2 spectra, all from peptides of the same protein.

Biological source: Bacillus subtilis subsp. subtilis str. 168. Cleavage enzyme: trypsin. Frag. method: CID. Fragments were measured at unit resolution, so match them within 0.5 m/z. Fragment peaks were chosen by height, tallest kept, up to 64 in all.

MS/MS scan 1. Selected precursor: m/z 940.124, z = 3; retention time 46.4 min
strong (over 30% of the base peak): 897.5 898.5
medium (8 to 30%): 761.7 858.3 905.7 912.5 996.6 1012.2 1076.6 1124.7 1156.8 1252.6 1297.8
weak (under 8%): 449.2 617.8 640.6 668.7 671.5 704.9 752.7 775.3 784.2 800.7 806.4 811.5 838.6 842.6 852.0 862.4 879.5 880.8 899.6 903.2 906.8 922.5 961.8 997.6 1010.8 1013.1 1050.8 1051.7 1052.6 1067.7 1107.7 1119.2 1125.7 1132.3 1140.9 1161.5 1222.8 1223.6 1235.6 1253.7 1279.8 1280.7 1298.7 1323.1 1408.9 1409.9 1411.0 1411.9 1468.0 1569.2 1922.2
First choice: MDEYEKTLSSIIGVQQVPEEETHR
Reliability: very high, 99%
Assignments: y5 at 671.5, y8 at 996.6, y9 at 1124.7, y10 at 1252.6, y12 at 1408.9, y12 2+ at 704.9, y13 2+ at 761.7, y18 2+ at 1012.2, y19 2+ at 1076.6, y20 2+ at 1140.9, y22 3+ at 858.3, b11 at 1297.8, b14 2+ at 784.2, y9-NH3 at 1107.7, y10-NH3 at 1235.6, b11-NH3 at 1280.7, y7 or b7 at 897.5, y8 M+1 at 997.6, y9 M+1 at 1125.7, y10 M+1 at 1253.7, b11 M+1 at 1298.7, y12 M+1 at 1409.9

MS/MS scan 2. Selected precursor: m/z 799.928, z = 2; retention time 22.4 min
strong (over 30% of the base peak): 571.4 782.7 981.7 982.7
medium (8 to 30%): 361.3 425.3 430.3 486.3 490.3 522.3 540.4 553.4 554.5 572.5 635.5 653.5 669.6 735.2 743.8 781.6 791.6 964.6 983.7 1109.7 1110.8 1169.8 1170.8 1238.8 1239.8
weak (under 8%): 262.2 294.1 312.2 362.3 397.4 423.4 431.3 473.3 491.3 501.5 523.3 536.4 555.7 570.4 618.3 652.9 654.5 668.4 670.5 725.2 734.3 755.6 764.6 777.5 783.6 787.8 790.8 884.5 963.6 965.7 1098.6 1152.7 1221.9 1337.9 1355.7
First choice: NFVEKPPKGTAPSNL
Reliability: very high, 99%
Assignments: y4 at 430.3, y5 at 501.5, y9 at 884.5, y10 at 981.7, y11 at 1109.7, y12 at 1238.8, y13 at 1337.9, y13 2+ at 669.6, b2 at 262.2, b3 at 361.3, b4 at 490.3, b5 at 618.3, b10 at 1098.6, b11 at 1169.8, y10-H2O at 963.6, y10-NH3 at 964.6, y12-NH3 at 1221.9, b4-NH3 at 473.3, b11-NH3 at 1152.7, b3 M+1 at 362.3, y4 M+1 at 431.3, b4 M+1 at 491.3, y10-NH3 M+1 at 965.7, y10 M+1 at 982.7, y11 M+1 at 1110.8, b11 M+1 at 1170.8, y12 M+1 at 1239.8

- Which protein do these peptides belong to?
  UTP--glucose-1-phosphate uridylyltransferase (gtaB, Q05852).

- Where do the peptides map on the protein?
  MDEYEKTLSSIIGVQQVPEEETHR (146-169), NFVEKPPKGTAPSNL (187-201).

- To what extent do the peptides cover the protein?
  39/292 residues (13%).